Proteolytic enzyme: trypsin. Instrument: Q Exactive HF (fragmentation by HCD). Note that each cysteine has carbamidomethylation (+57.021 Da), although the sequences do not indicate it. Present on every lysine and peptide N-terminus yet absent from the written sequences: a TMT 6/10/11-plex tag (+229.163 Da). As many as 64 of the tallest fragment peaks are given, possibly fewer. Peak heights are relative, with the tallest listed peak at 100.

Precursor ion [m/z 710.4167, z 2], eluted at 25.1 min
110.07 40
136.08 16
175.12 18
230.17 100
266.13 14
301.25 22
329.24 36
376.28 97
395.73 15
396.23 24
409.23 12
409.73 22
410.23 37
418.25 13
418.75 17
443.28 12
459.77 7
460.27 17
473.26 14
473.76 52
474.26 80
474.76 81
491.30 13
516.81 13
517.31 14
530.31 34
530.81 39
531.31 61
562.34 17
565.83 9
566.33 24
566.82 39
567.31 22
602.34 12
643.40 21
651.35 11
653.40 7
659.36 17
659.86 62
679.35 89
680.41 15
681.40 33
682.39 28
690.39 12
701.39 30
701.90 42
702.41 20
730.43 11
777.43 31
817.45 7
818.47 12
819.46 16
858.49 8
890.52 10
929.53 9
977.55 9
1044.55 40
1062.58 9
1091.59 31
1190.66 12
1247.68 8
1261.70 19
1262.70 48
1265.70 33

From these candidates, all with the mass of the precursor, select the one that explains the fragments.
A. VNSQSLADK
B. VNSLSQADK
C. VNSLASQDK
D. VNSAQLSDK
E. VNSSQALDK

Candidate B, VNSLSQADK.

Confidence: near certain
Fragment ions:
| m/z | ion |
|---|---|
| 376.28 | y1 |
| 491.30 | y2 |
| 562.34 | y3 |
| 690.39 | y4 |
| 777.43 | y5 |
| 890.52 | y6 |
| 977.55 | y7 |
| 1091.59 | y8 |
| 329.24 | b1 |
| 443.28 | b2 |
| 530.31 | b3 |
| 643.40 | b4 |
| 730.43 | b5 |
| 858.49 | b6 |
| 929.53 | b7 |
| 1044.55 | b8 |
| 301.25 | a1 |
| 701.90 | precursor-17(2+) |
| 230.17 | whole tag |